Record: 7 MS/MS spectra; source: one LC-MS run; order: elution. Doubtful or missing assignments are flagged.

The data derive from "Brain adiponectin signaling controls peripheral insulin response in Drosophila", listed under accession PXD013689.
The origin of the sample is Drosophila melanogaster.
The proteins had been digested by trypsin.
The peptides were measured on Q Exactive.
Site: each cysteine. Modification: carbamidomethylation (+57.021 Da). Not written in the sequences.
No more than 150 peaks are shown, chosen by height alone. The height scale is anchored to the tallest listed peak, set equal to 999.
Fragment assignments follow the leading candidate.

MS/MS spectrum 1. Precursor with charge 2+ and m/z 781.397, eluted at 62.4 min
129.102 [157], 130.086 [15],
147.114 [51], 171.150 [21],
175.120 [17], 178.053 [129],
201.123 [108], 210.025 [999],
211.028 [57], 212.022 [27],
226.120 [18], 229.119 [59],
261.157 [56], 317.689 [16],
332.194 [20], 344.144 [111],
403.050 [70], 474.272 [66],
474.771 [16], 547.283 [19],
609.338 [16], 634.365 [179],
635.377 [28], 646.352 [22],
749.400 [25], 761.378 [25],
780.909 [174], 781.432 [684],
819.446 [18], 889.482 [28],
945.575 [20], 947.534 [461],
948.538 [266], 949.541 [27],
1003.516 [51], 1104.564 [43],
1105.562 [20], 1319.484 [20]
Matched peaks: 129.102 is y1-H2O, 130.086 is y1-NH3, 147.114 is y1, 201.123 is a2, 229.119 is b2, 261.157 is y2, 332.194 is y3, 344.144 is b3, 547.283 is y5, 609.338 is y11++, 646.352 is y6, 761.378 is y7, 889.482 is y8, 1003.516 is y9, 1104.564 is y10, 1105.562 is y10 13C
ID: DLDLTNKDVSQANK with an M+1 precursor
Match confidence: 99%
Next best: none

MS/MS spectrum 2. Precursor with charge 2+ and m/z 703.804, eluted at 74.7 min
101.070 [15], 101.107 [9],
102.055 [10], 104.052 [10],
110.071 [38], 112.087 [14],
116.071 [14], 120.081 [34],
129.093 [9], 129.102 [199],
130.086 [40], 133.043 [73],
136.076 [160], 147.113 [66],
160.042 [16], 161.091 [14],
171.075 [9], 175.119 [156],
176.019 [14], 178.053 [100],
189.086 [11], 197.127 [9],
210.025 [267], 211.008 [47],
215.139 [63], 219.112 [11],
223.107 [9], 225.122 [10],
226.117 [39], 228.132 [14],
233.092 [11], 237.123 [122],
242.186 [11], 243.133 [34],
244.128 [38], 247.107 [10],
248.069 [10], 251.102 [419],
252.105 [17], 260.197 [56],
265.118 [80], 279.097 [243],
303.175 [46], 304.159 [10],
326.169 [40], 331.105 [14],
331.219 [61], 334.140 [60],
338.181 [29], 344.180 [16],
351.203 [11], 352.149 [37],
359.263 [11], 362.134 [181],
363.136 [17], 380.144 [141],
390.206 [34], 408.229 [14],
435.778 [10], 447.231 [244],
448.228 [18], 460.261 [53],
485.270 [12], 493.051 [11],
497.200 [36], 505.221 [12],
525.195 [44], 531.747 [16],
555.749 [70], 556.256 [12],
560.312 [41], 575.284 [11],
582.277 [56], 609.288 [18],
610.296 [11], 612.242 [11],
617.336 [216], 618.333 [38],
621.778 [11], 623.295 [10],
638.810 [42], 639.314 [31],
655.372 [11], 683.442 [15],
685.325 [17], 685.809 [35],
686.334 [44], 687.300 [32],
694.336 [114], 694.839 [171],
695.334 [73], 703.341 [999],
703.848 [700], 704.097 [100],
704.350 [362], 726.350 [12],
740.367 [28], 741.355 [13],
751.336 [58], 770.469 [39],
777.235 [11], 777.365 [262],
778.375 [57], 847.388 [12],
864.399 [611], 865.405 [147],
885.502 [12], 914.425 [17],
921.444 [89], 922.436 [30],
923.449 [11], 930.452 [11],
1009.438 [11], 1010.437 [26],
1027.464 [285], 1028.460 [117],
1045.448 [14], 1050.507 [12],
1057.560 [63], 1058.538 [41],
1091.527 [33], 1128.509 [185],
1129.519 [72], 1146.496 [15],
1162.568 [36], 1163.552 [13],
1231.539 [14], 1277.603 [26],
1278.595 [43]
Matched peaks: 112.087 is R-NH3 immonium, 133.043 is C(cam) immonium, 136.076 is Y immonium, 175.119 is y1, 228.132 is internal GIG, 237.123 is internal YT-CO, 247.107 is internal YT-H2O, 248.069 is internal SC, 251.102 is a2, 252.105 is a2 13C, 265.118 is internal YT, 279.097 is b2, 303.175 is y3, 352.149 is a3, 362.134 is b3-H2O, 363.136 is b3-H2O 13C, 380.144 is b3, 390.206 is y4, 447.231 is y5, 525.195 is b4-H2O, 555.749 is y11-H2O++, 560.312 is y6, 617.336 is y7, 777.365 is y8, 778.375 is y8 13C, 864.399 is y9, 865.405 is y9 13C, 1010.437 is y10-NH3, 1027.464 is y10, 1028.460 is y10 13C, 1128.509 is y11, 1129.519 is y11 13C
ID: DYTYSCGIGSGAR
Match confidence: 99%
Next best: none

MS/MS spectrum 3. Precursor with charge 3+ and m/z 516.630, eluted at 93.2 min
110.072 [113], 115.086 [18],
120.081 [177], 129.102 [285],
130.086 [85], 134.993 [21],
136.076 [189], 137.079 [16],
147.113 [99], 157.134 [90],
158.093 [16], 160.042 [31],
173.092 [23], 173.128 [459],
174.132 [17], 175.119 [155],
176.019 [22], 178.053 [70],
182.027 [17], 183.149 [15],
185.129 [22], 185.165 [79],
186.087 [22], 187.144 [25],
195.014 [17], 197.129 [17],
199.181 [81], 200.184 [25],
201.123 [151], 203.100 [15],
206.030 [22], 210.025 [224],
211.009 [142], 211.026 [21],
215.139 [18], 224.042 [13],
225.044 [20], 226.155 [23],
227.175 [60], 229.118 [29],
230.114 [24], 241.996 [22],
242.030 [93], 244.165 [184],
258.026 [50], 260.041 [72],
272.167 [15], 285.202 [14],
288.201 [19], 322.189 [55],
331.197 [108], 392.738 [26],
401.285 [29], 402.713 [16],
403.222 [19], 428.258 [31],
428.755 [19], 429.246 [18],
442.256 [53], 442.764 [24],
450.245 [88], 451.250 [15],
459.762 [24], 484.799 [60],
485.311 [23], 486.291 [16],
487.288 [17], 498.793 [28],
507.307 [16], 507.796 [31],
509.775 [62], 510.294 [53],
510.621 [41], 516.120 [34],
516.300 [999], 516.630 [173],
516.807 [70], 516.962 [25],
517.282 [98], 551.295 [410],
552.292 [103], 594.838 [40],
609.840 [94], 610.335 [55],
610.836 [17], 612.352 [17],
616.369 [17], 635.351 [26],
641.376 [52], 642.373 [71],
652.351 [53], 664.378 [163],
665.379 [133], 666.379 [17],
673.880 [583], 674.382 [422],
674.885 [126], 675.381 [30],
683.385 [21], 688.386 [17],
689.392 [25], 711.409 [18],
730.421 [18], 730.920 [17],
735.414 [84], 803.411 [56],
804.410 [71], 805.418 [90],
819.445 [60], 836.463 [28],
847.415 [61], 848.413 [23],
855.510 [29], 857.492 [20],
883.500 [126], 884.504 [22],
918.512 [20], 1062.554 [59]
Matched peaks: 120.081 is F immonium, 157.134 is internal AI-CO, 158.093 is y1-NH3, 173.092 is internal TA, 173.128 is a2, 174.132 is a2 13C, 175.119 is y1, 185.129 is internal AI, 187.144 is internal IT-CO, 197.129 is internal IT-H2O, 201.123 is b2, 215.139 is internal IT, 230.114 is internal TQ, 285.202 is internal KR, 322.189 is y2, 442.256 is b8++, 450.245 is y3, 451.250 is y3 13C, 485.311 is b4, 487.288 is y12+++, 498.793 is b9++, 510.294 is precursor-H2O+++, 510.621 is precursor-NH3+++, 551.295 is y4, 609.840 is y10++, 664.378 is y5, 665.379 is y5 13C, 666.379 is y5 13C2, 673.880 is y11++, 674.382 is y11++ 13C, 674.885 is y11++ 13C2, 711.409 is b6, 730.421 is y12++, 730.920 is y12++ 13C, 735.414 is y6, 819.445 is y7-NH3, 836.463 is y7, 855.510 is a8, 883.500 is b8, 884.504 is b8 13C, 1062.554 is y9
ID: SLKRPETAITQFR with an M+1 precursor
Match confidence: 99%
Next best: none

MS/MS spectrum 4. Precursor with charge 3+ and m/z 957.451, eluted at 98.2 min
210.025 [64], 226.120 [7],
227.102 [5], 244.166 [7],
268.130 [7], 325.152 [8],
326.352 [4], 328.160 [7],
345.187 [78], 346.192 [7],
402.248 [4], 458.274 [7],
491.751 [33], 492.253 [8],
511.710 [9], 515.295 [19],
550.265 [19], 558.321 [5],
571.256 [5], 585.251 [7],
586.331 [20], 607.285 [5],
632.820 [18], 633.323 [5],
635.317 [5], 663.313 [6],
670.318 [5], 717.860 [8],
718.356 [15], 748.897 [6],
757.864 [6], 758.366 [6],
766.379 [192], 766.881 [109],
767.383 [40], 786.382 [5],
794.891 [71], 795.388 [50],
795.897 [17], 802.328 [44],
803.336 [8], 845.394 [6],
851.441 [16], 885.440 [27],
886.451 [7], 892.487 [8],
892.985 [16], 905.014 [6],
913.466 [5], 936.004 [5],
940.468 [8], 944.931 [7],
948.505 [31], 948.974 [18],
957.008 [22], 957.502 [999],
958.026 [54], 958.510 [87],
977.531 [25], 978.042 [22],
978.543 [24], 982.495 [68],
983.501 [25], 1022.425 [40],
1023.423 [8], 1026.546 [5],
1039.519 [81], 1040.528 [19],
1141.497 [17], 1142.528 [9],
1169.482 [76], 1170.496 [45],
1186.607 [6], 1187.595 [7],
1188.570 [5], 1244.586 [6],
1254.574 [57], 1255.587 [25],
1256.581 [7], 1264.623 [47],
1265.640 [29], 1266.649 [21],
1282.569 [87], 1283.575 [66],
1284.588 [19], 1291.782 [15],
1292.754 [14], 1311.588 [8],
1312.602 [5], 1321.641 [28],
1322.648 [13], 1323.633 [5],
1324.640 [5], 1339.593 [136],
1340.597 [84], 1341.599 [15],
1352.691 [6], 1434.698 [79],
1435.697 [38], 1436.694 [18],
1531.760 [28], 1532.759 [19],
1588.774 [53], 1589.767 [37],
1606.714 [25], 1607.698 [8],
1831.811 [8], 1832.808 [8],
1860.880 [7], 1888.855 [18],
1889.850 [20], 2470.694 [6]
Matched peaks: 226.120 is internal PQ, 268.130 is internal GPP[+15.9949], 325.152 is internal GPP[+15.9949]G, 328.160 is y3-NH3, 345.187 is y3, 346.192 is y3 13C, 458.274 is y4, 491.751 is y10++, 492.253 is y10++ 13C, 511.710 is b10++, 515.295 is y5, 550.265 is internal PP[+15.9949]GPQG, 585.251 is b11++, 586.331 is y6, 632.820 is y13++, 633.323 is y13++ 13C, 717.860 is y15++, 757.864 is y16-NH3++, 758.366 is y16-NH3++ 13C, 766.379 is y16++, 766.881 is y16++ 13C, 767.383 is y16++ 13C2, 786.382 is y17-NH3++, 794.891 is y17++, 795.388 is y17++ 13C, 795.897 is y17++ 13C2, 802.328 is b8, 803.336 is b8 13C, 851.441 is y18++, 885.440 is y9, 944.931 is b19++, 982.495 is y10, 983.501 is y10 13C, 1022.425 is b10, 1023.423 is b10 13C, 1039.519 is y11, 1040.528 is y11 13C, 1141.497 is a11, 1169.482 is b11, 1254.574 is b26-H2O++, 1264.623 is y13, 1282.569 is b12, 1283.575 is b12 13C, 1284.588 is b12 13C2, 1311.588 is b27-NH3++, 1321.641 is y14, 1322.648 is y14 13C, 1339.593 is b13, 1340.597 is b13 13C, 1341.599 is b13 13C2, 1434.698 is y15, 1435.697 is y15 13C, 1436.694 is y15 13C2, 1531.760 is y16, 1532.759 is y16 13C, 1588.774 is y17, 1589.767 is y17 13C, 1606.714 is b16, 1831.811 is b18, 1832.808 is b18 13C, 1888.855 is b19, 1889.850 is b19 13C
ID: SERGEAGDYGFIGPP[+15.9949]GPQGPP[+15.9949]GEAGLP[+15.9949]GR
Match confidence: 75%
Next best: none

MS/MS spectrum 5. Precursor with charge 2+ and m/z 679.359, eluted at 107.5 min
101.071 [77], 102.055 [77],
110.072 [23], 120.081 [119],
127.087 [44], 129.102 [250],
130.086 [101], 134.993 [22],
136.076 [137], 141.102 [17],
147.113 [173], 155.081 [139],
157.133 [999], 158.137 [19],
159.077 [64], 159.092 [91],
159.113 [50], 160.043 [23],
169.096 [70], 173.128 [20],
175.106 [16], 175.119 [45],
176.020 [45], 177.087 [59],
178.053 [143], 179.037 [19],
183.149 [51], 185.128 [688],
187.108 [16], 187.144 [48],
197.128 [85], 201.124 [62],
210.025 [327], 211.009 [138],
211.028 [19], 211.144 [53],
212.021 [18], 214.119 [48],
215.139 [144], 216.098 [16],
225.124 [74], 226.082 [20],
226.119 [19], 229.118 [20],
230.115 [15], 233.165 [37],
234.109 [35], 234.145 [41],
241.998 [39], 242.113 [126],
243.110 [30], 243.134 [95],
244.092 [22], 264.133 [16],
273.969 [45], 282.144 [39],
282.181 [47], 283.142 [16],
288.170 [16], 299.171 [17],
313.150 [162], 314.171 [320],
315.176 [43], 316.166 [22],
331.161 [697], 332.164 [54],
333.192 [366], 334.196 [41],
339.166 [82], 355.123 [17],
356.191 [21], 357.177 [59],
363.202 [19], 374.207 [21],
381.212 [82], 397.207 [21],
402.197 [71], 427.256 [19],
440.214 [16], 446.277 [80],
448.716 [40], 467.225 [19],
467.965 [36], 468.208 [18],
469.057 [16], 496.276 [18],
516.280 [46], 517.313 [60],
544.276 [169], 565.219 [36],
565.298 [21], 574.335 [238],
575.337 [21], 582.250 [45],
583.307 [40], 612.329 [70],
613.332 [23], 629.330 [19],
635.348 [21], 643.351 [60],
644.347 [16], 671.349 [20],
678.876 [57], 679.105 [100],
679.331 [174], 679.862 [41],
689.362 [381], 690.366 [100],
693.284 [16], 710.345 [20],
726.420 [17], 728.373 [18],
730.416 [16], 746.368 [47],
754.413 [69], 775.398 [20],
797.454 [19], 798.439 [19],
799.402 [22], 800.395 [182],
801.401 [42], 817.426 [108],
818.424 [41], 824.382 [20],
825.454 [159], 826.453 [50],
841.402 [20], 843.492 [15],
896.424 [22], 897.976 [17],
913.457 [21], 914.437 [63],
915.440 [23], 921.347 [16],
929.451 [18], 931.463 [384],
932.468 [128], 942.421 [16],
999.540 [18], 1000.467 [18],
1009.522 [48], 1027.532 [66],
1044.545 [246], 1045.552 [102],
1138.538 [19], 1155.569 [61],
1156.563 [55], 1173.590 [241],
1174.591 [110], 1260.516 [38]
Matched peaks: 101.071 is Q immonium, 102.055 is E immonium, 129.102 is y1-H2O, 130.086 is y1-NH3, 147.113 is y1, 157.133 is a2, 158.137 is a2 13C, 159.092 is W immonium, 185.128 is b2, 215.139 is internal IE-CO, 216.098 is internal QN[+0.9840]-CO, 225.124 is internal IE-H2O, 243.110 is internal NQ, 243.134 is internal IE, 244.092 is internal QN[+0.9840], 314.171 is b3, 315.176 is b3 13C, 316.166 is y2-NH3, 333.192 is y2, 334.196 is y2 13C, 339.166 is internal ELN-H2O, 356.191 is internal LNQ, 357.177 is internal ELN, 427.256 is b4, 446.277 is y3, 517.313 is y4, 574.335 is y5, 575.337 is y5 13C, 689.362 is y6, 690.366 is y6 13C, 800.395 is y7-NH3, 801.401 is y7-NH3 13C, 817.426 is y7, 818.424 is y7 13C, 824.382 is b8-NH3, 841.402 is b8, 914.437 is y8-NH3, 915.440 is y8-NH3 13C, 931.463 is y8, 932.468 is y8 13C, 1044.545 is y9, 1045.552 is y9 13C, 1155.569 is y10-H2O, 1156.563 is y10-H2O 13C, 1173.590 is y10, 1174.591 is y10 13C
ID: AIELNQN[+0.9840]GAIWK
Match confidence: 99%
Next best: none

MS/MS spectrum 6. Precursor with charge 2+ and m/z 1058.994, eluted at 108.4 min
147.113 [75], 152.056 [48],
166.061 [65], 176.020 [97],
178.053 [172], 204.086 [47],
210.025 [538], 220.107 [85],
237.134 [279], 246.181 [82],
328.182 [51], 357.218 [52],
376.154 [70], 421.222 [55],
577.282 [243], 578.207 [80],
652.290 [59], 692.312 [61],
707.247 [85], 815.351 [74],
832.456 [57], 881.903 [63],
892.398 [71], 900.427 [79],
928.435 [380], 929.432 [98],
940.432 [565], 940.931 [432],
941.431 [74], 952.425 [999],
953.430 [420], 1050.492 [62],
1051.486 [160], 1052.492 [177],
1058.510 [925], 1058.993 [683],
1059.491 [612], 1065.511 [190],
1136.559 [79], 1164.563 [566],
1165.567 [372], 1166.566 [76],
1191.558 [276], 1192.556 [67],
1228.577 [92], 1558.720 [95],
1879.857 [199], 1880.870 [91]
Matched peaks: 147.113 is y1, 237.134 is b2, 246.181 is y2, 357.218 is y3-H2O, 376.154 is internal PYD, 421.222 is b4, 577.282 is y5, 578.207 is internal PYDSD, 652.290 is internal PSHGCL, 692.312 is y6, 940.432 is y16++, 940.931 is y16++ 13C, 941.431 is y16++ 13C2, 952.425 is y8, 953.430 is y8 13C, 1051.486 is b9, 1052.492 is b9 13C, 1065.511 is y9, 1164.563 is b10, 1165.567 is b10 13C, 1166.566 is b10 13C2, 1228.577 is y10, 1558.720 is y13, 1879.857 is y16, 1880.870 is y16 13C
ID: VHPSHGCLYIPYDSDEVK with an M+1 precursor
Match confidence: 99%
Next best: none
Protein: LP03183p (CG32633-RA, D9PTS0)

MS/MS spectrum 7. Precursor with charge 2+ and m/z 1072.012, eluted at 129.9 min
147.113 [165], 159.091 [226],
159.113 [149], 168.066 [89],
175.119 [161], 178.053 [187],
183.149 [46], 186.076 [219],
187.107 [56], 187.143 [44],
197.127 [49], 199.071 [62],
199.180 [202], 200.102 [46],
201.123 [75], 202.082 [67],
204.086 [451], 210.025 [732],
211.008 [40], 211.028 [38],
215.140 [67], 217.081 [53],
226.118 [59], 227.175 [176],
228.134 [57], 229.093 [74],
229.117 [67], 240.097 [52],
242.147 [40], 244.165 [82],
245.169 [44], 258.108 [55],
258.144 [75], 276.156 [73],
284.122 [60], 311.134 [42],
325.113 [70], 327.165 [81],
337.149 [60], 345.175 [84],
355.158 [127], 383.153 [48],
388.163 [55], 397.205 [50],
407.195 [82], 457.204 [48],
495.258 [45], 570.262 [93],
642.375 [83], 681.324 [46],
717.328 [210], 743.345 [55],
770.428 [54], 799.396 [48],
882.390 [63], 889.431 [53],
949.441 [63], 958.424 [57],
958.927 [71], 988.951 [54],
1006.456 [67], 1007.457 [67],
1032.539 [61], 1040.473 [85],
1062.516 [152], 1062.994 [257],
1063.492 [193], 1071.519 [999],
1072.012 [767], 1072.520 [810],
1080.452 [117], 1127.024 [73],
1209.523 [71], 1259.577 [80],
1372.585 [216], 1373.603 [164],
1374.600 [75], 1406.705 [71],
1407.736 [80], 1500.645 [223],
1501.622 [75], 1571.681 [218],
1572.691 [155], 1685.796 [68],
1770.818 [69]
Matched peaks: 147.113 is y1, 199.180 is a2, 227.175 is b2, 258.144 is y2-H2O, 276.156 is y2, 327.165 is internal TDK-H2O, 345.175 is internal TDK, 407.195 is y3, 570.262 is y4, 642.375 is b6, 717.328 is y5, 770.428 is b7, 958.424 is y15++, 958.927 is y15++ 13C, 1006.456 is y16-NH3++, 1062.516 is precursor-H2O++, 1062.994 is precursor-NH3++, 1063.492 is precursor-NH3++ 13C, 1080.452 is y8, 1209.523 is y9, 1372.585 is y10, 1500.645 is y11, 1571.681 is y12, 1572.691 is y12 13C
ID: LITDKAQYETFDFYMEK with an M+1 precursor
Match confidence: 99%
Next best: none